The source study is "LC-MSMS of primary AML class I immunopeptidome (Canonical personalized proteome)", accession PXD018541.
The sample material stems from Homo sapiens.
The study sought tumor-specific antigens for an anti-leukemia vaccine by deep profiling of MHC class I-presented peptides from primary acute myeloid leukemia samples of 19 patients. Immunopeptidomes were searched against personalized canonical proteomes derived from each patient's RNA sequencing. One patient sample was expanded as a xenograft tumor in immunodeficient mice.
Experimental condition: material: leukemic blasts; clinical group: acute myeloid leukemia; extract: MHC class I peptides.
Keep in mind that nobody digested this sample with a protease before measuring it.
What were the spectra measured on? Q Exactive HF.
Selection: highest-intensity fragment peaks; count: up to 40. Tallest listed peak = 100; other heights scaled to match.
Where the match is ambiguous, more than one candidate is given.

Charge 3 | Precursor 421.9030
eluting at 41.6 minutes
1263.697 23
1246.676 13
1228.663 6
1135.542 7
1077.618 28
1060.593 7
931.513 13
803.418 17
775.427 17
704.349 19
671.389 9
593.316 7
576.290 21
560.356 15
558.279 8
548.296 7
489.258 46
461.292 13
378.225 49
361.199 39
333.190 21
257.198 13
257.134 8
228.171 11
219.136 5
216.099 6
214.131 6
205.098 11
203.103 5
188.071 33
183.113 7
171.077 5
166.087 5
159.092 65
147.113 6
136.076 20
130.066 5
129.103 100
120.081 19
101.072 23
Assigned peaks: 205.098 -> y1+, 333.190 -> y2+, 461.292 -> y3+, 560.356 -> y4+, 214.131 -> b2+, 361.199 -> b3+, 489.258 -> b4+, 576.290 -> b5+, 704.349 -> b6+, 803.418 -> b7+, 931.513 -> b8+, 671.389 -> y5-NH3+, 558.279 -> b5-H2O+, 548.296 -> a5+, 775.427 -> a7+, 1263.697 -> parent+, 216.099 -> int QS, 228.171 -> int VK, 257.198 -> int KK, 101.072 -> imm Q, 120.081 -> imm F, 159.092 -> imm W
Possible sequences: {"RGFQSQVKKW": "99%"}
Share of listed intensity explained: 57%
Backbone bonds with an ion: 8 of 9
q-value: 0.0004
Protein match: Ribosomal RNA-processing protein 8 (RRP8, O43159)
Organism: Homo sapiens
Measured neutral mass: 1262.687 Da
Order not shown by the fragments: R1-G2